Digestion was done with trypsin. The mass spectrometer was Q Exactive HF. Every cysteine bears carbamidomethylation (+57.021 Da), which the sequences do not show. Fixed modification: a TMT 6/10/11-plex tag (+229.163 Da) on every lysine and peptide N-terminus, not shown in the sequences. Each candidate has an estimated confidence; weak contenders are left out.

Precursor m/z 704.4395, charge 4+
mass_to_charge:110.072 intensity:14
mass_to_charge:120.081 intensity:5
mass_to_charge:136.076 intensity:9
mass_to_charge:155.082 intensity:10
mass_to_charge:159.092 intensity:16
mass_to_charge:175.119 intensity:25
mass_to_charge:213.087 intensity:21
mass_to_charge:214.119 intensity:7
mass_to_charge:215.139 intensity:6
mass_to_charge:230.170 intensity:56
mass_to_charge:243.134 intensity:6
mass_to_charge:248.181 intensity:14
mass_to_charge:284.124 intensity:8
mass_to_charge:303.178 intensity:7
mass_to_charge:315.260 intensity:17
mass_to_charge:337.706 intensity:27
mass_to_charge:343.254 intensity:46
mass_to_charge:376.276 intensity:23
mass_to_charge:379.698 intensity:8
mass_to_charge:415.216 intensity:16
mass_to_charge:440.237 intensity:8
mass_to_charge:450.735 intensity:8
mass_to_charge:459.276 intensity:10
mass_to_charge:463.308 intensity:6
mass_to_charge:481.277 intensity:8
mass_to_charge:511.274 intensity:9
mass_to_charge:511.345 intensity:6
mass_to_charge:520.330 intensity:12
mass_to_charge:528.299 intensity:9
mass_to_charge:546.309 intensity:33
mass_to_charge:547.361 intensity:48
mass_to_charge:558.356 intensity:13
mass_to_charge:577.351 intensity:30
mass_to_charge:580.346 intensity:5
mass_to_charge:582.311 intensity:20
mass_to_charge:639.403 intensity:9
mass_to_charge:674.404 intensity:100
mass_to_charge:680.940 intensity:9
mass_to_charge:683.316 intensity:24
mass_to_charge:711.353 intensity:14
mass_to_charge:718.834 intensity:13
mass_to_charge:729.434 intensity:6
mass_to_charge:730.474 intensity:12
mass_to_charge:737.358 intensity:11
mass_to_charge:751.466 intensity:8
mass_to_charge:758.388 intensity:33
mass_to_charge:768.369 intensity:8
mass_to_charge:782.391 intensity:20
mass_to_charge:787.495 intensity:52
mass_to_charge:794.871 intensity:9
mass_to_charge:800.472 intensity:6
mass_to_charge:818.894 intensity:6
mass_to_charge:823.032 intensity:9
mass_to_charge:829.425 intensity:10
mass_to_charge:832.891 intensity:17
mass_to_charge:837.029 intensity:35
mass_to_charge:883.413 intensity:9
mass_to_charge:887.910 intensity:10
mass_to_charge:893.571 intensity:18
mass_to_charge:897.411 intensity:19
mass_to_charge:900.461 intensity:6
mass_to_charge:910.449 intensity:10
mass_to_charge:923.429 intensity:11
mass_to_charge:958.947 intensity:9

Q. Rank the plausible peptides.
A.
  IPAQPKPGLVNVLIEIPGGSK (99%)

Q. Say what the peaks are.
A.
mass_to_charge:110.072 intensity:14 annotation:?
mass_to_charge:120.081 intensity:5 annotation:?
mass_to_charge:136.076 intensity:9 annotation:?
mass_to_charge:155.082 intensity:10 annotation:internal PG
mass_to_charge:159.092 intensity:16 annotation:?
mass_to_charge:175.119 intensity:25 annotation:?
mass_to_charge:213.087 intensity:21 annotation:?
mass_to_charge:214.119 intensity:7 annotation:internal VN
mass_to_charge:215.139 intensity:6 annotation:internal IE-CO
mass_to_charge:230.170 intensity:56 annotation:intact tag
mass_to_charge:243.134 intensity:6 annotation:internal IE
mass_to_charge:248.181 intensity:14 annotation:?
mass_to_charge:284.124 intensity:8 annotation:?
mass_to_charge:303.178 intensity:7 annotation:?
mass_to_charge:315.260 intensity:17 annotation:a1
mass_to_charge:337.706 intensity:27 annotation:y5++
mass_to_charge:343.254 intensity:46 annotation:b1
mass_to_charge:376.276 intensity:23 annotation:y1
mass_to_charge:379.698 intensity:8 annotation:?
mass_to_charge:415.216 intensity:16 annotation:?
mass_to_charge:440.237 intensity:8 annotation:?
mass_to_charge:450.735 intensity:8 annotation:?
mass_to_charge:459.276 intensity:10 annotation:?
mass_to_charge:463.308 intensity:6 annotation:y2
mass_to_charge:481.277 intensity:8 annotation:internal PGLVN
mass_to_charge:511.274 intensity:9 annotation:?
mass_to_charge:511.345 intensity:6 annotation:b3
mass_to_charge:520.330 intensity:12 annotation:y3
mass_to_charge:528.299 intensity:9 annotation:?
mass_to_charge:546.309 intensity:33 annotation:?
mass_to_charge:547.361 intensity:48 annotation:b6++
mass_to_charge:558.356 intensity:13 annotation:?
mass_to_charge:577.351 intensity:30 annotation:y4
mass_to_charge:580.346 intensity:5 annotation:internal PGLVNV
mass_to_charge:582.311 intensity:20 annotation:?
mass_to_charge:639.403 intensity:9 annotation:b4
mass_to_charge:674.404 intensity:100 annotation:y5
mass_to_charge:680.940 intensity:9 annotation:b9++
mass_to_charge:683.316 intensity:24 annotation:?
mass_to_charge:711.353 intensity:14 annotation:?
mass_to_charge:718.834 intensity:13 annotation:?
mass_to_charge:729.434 intensity:6 annotation:?
mass_to_charge:730.474 intensity:12 annotation:b10++
mass_to_charge:737.358 intensity:11 annotation:?
mass_to_charge:751.466 intensity:8 annotation:internal PAQPK
mass_to_charge:758.388 intensity:33 annotation:?
mass_to_charge:768.369 intensity:8 annotation:?
mass_to_charge:782.391 intensity:20 annotation:?
mass_to_charge:787.495 intensity:52 annotation:y6
mass_to_charge:794.871 intensity:9 annotation:?
mass_to_charge:800.472 intensity:6 annotation:?
mass_to_charge:818.894 intensity:6 annotation:?
mass_to_charge:823.032 intensity:9 annotation:?
mass_to_charge:829.425 intensity:10 annotation:?
mass_to_charge:832.891 intensity:17 annotation:?
mass_to_charge:837.029 intensity:35 annotation:b12++
mass_to_charge:883.413 intensity:9 annotation:?
mass_to_charge:887.910 intensity:10 annotation:?
mass_to_charge:893.571 intensity:18 annotation:b13++
mass_to_charge:897.411 intensity:19 annotation:?
mass_to_charge:900.461 intensity:6 annotation:?
mass_to_charge:910.449 intensity:10 annotation:?
mass_to_charge:923.429 intensity:11 annotation:?
mass_to_charge:958.947 intensity:9 annotation:?

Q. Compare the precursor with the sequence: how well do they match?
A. theoretical_mz=704.4411; error=-2.2 ppm.